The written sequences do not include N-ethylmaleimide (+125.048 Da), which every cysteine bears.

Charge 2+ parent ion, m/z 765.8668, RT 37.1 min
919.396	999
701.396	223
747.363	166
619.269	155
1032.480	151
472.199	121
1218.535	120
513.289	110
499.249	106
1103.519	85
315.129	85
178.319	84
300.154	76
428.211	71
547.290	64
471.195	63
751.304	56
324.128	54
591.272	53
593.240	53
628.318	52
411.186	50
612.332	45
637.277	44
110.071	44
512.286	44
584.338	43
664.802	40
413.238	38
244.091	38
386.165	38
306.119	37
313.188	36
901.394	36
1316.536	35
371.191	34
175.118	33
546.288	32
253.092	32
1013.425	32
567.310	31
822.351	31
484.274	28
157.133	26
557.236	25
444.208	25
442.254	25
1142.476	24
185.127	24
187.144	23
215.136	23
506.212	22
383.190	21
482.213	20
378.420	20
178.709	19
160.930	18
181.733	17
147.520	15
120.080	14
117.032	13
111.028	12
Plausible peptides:
1) LAQDALPASASDEDK (0.99)
Modifications: none
Formula: C63H103N17O27
Calculated monoisotopic mass: 1529.7209 Da
Error: -1.2 ppm
Share of listed intensity explained: 54%
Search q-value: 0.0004
Protein match: UDP-glucose 4-epimerase (FGENESH: predicted gene_1.533, A0A0K3C7N3)
Position in protein: 53-67
Taxon: Rhodotorula toruloides
Precursor neutral mass: 1529.719 Da
Order taken from the database: L1-A2, S9-A10, D12-K15
Peak assignments:
ion	m/z
a2	157.133
b2	185.127
int QD	244.091
int DAL	300.154
b3	313.188
int AQD	315.129
int AQDA	386.165
b4-17	411.186
b4	428.211
b5	499.249
y4	506.212
a6	584.338
y5	593.240
b6	612.332
y13-18^2	664.802
y7	751.304
y8	822.351
y9-18	901.394
y9	919.396
y10	1032.480
y11	1103.519
y12	1218.535

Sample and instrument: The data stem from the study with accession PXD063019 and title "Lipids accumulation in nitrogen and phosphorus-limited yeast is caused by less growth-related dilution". Organisms in this study: Yarrowia lipolytica and Rhodotorula toruloides. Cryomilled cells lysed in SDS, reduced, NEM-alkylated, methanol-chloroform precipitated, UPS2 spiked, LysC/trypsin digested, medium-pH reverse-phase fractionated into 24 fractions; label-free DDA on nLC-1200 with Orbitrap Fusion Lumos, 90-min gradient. Conditions of this sample: strain: IFO0880; material: cells; method: label-free data-dependent acquisition, Orbitrap Fusion Lumos. Proteins were cut into peptides with trypsin. Fragmentation | HCD.